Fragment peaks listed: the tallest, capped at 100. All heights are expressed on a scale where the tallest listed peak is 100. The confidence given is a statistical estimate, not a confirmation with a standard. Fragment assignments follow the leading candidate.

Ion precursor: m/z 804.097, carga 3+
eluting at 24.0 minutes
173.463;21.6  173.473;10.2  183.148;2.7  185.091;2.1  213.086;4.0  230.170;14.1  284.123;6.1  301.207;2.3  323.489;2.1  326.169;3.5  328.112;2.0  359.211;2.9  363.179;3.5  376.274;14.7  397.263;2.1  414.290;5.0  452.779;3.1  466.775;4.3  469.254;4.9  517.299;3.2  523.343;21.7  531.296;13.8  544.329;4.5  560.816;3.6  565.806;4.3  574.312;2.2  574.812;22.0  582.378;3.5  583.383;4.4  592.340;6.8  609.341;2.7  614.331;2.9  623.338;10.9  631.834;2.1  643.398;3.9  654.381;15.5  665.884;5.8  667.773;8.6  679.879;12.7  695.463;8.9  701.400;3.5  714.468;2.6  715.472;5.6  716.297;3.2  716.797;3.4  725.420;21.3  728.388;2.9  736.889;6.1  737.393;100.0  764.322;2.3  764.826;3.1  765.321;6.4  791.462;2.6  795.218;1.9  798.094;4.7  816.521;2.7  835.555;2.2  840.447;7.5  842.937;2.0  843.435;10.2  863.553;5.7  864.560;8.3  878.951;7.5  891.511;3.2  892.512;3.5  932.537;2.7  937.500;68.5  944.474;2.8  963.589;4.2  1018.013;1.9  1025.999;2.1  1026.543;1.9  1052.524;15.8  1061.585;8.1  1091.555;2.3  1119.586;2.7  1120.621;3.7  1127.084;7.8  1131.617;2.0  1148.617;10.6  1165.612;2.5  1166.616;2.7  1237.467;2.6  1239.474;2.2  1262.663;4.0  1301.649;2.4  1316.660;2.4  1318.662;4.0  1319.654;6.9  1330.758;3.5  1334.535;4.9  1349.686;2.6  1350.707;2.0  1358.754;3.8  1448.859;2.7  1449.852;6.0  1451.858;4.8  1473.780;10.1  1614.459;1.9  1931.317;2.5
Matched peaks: y1 +K[TMT6plex] (376.274) | y2 +F (523.343) | y3 +M (654.381) | y4 +A (725.420) | y5 +D (840.447) | y6 +P (937.500) | y6^2 (469.254) | y7 +D (1052.524) | y8 +I (1165.612) | y9 +P (1262.663) | y9^2 (631.834) | y10 +S (1349.686) | y14^2 (1026.543) | b1 +[TMT6plex]-E (359.211) | b4 +K[TMT6plex]SE (932.537) | b4^2 (466.775) | b5 +E (1061.585) | b5^2 (531.296) | b6 +S (1148.617) | b6^2 (574.812) | b7^2 +P (623.338) | b8 +I (1358.754) | b8^2 (679.879) | b9 +D (1473.780) | b9^2 (737.393) | b11^2 +PD (843.435) | b12^2 +A (878.951) | b13^2 +M (944.474) | b14^2 +F (1018.013) | b6-H2O^2 (565.806) | b7-H2O^2 (614.331) | b9-H2O^2 (728.388) | a6 (1120.621) | a8 (1330.758) | parent-H2O^3 (798.094) | int. SP (185.091) | int. DP (213.086) | int. PDA (284.123) | int. PID (326.169) | int. DPD (328.112) | intact tag (230.170) | y8+i (1166.616)
Assignment: [TMT6plex]-EK[TMT6plex]SEESPIDPDAMFK[TMT6plex] (99%)
Modifications: a TMT 6/10/11-plex tag on the N-terminus, a TMT 6/10/11-plex tag on K2 and a TMT 6/10/11-plex tag on K15
Chemical formula: C98[13C]12H175N20[15N]3O34S
Calculated monoisotopic mass: 2409.2706 Da
Intensity explained: 65%
Backbone bonds with an ion: 12 of 14
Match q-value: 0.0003
Source protein: glutamine--tRNA ligase (CTHT_0030930, G0S470)
Location: 83-97
Protein's organism: Chaetomium thermophilum
Residues the ladder does not order: K2-E4
Probably co-isolated: [TMT6plex]-GASVVFTPIQK[TMT6plex], 2+, precursor 802.99. Ions: b4 (544.329) | b5 (643.398) | y4 (714.468) | b7 (891.511)

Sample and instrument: The origin of the sample is Thermochaetoides thermophila. Conditions of this sample: strain: CGMCC 3.17990; material: mycelium; medium: CCM medium; time: 3 days growth; temperature: 30, 50 and 55 °C mixed in one TMT set; fraction: 8. Proteins were proteolysed with trypsin. Which instrument and fragmentation? Q Exactive Plus and HCD.